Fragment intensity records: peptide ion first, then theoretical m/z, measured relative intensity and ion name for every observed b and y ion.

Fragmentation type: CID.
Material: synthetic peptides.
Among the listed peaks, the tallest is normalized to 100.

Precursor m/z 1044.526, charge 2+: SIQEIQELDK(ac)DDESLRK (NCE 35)
{303.214, 1}[y2] {329.182, 3}[b3] {416.298, 3}[y3] {458.225, 18}[b4] {503.330, 13}[y4]
{571.309, 11}[b5] {613.817, 2}[b10^2+] {632.373, 41}[y5] {695.346, 2}[y11^2+] {699.367, 5}[b6]
{728.844, 5}[b12^2+] {747.400, 50}[y6] {759.376, 3}[y12^2+] {793.365, 4}[b13^2+] {815.918, 19}[y13^2+]
{828.410, 16}[b7] {862.427, 31}[y7] {880.439, 16}[y14^2+] {941.494, 13}[b8] {944.468, 21}[y15^2+]
{971.474, 4}[b16^2+] {1001.010, 7}[y16^2+] {1032.532, 100}[y8] {1056.521, 8}[b9] {1147.559, 61}[y9]
{1226.626, 9}[b10] {1260.643, 48}[y10] {1341.653, 12}[b11] {1389.686, 48}[y11] {1456.680, 11}[b12]
{1517.744, 37}[y12] {1585.723, 4}[b13] {1630.828, 14}[y13] {1672.755, 2}[b14] {1759.871, 7}[y14]
{1887.929, 1}[y15] {1941.940, 2}[b16]

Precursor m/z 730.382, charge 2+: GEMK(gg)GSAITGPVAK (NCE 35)
{218.150, 2}[y2] {317.218, 1}[y3] {318.112, 2}[b3] {414.271, 8}[y4] {471.293, 22}[y5]
{495.240, 1}[b9^2+] {560.250, 41}[b4] {572.340, 88}[y6] {617.271, 11}[b5] {637.350, 83}[y12^2+]
{657.330, 3}[b13^2+] {685.424, 24}[y7] {701.872, 11}[y13^2+] {704.303, 13}[b6] {756.461, 17}[y8]
{775.340, 9}[b7] {843.493, 18}[y9] {888.424, 32}[b8] {900.515, 100}[y10] {989.472, 16}[b9]
{1046.494, 9}[b10] {1142.653, 6}[y11] {1143.546, 4}[b11] {1242.615, 6}[b12] {1313.652, 7}[b13]

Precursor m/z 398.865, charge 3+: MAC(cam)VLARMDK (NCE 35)
{147.113, 1}[y1] {203.085, 5}[b2] {363.116, 2}[b3] {367.205, 2}[y6^2+] {393.180, 1}[y3]
{416.739, 7}[y7^2+] {467.227, 3}[b8^2+] {496.754, 47}[y8^2+] {524.740, 2}[b9^2+] {532.273, 100}[y9^2+]